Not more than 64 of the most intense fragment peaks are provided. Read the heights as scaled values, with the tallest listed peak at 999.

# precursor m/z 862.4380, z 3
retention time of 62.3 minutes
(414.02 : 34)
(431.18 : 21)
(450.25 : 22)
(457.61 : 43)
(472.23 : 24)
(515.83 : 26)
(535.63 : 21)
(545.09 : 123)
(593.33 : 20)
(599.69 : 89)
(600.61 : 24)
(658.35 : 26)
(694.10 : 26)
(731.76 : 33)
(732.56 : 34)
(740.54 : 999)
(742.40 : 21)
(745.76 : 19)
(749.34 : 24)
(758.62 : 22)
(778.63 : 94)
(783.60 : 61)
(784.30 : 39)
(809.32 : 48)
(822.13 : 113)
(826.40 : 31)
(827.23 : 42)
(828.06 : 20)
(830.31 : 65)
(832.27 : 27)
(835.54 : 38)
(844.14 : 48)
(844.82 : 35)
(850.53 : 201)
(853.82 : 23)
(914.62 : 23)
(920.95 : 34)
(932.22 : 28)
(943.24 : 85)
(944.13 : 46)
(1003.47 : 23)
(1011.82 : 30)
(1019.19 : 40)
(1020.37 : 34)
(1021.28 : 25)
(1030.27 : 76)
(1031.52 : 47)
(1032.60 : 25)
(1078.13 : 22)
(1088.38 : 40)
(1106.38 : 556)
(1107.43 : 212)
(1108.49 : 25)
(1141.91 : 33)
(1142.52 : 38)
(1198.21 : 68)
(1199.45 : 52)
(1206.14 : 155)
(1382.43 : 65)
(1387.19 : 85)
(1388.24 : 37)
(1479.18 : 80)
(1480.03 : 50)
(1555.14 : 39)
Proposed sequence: [TMT6plex]-AAPTTSSSSSPPSPASPTSLNQGAR [0.99]
Mods: a TMT 6/10/11-plex tag on the N-terminus | Molecular formula: C104[13C]4H178N31[15N]O41 | Calculated mass: 2584.2932 Da | Precursor mass error: -0.4 ppm | Backbone bonds with an ion: 10 of 24 | Neutral mass: 2584.292 Da | Residues whose order the peaks leave open: A1-S8, P12-S13, P14-A15, P17-L20, N21-Q22, G23-A24
Peak labels:
m/z 545.09: y5
m/z 943.24: y9
m/z 1030.27: y10
m/z 599.69: y12++
m/z 1382.43: y14
m/z 740.54: y15++
m/z 783.60: y16++
m/z 932.22: b8
m/z 1106.38: b10
m/z 694.10: b13++
m/z 778.63: b15++
m/z 822.13: b16++
m/z 1141.91: b22++
m/z 1206.14: b24++
m/z 414.02: y4-NH3
m/z 1088.38: b10-H2O
m/z 1011.82: b20-H2O++
m/z 944.13: y9 isotope

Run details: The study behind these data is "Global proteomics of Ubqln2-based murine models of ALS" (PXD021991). Organisms in this study: Homo sapiens and Mus musculus. Sample details: material: hippocampus; tmt channels: Ubqln2 knockout and wild type littermates mixed; method: TMT10-plex SPS-MS3, Orbitrap Fusion; fraction: 11. The peptides come from proteins digested with trypsin. Fragment ions were generated by CID. Expect fragment mass errors of up to 0.5 m/z.